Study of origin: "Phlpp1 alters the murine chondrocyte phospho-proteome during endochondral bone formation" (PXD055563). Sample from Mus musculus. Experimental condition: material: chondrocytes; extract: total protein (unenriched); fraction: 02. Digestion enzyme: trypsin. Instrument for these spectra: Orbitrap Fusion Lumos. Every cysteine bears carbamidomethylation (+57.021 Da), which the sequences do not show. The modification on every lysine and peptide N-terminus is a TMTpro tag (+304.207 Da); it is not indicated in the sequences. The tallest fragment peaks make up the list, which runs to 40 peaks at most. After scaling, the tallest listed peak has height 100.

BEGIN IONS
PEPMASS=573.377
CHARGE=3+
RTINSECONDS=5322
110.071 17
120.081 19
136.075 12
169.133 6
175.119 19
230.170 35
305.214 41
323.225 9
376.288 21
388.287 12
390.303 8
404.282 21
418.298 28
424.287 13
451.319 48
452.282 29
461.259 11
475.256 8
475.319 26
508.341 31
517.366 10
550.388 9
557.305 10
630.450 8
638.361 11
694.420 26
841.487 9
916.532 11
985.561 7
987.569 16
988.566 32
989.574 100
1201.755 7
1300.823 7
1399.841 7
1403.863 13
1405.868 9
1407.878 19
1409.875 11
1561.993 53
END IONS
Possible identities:
#1 LVLVKPLGDR: fairly high
Modifications: only the fixed ones
Matched intensity: 17%
Protein: Protein TASOR (Tasor, Q69ZR9)
Residues: 451-460
Species: Mus musculus
Precursor neutral mass: 1717.109 Da
Order taken from the database: V4-K5, P6-D9
Fragment annotation: 175.119 y(1); 305.214 cleaved tag; 390.303 a(1); 418.298 b(1); 517.366 b(2); 557.305 y(5); 630.450 b(3); 1201.755 y(8); 1300.823 y(9)